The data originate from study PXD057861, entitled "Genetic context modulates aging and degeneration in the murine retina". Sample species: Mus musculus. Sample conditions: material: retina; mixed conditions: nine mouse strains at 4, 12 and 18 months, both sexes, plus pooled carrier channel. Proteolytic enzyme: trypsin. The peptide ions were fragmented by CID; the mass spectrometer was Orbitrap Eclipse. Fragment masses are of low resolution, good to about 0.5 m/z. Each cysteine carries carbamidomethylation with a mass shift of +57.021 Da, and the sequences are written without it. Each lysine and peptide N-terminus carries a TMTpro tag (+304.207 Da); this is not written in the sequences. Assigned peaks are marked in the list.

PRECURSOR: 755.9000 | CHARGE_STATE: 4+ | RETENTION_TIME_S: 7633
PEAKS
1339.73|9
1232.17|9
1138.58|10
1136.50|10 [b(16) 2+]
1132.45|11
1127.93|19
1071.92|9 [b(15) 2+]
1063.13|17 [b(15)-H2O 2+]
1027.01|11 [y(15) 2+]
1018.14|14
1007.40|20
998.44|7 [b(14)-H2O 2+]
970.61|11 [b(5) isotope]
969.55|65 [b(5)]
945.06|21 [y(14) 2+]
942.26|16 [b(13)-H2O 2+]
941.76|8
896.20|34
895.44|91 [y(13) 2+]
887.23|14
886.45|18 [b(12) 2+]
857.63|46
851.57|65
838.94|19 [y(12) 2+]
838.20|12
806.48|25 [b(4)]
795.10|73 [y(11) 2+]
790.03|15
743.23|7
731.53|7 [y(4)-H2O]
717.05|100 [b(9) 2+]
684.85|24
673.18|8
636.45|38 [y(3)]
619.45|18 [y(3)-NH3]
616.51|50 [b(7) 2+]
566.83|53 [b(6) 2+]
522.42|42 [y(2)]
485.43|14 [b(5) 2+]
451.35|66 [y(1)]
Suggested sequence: LCDLYYVNSPELELEELNAK (firm)
Modified residues: only the fixed ones
Explained intensity: 70%
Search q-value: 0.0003
Species: Mus musculus
Residues whose order the peaks leave open: L1-L4, P10-L12, E13-E15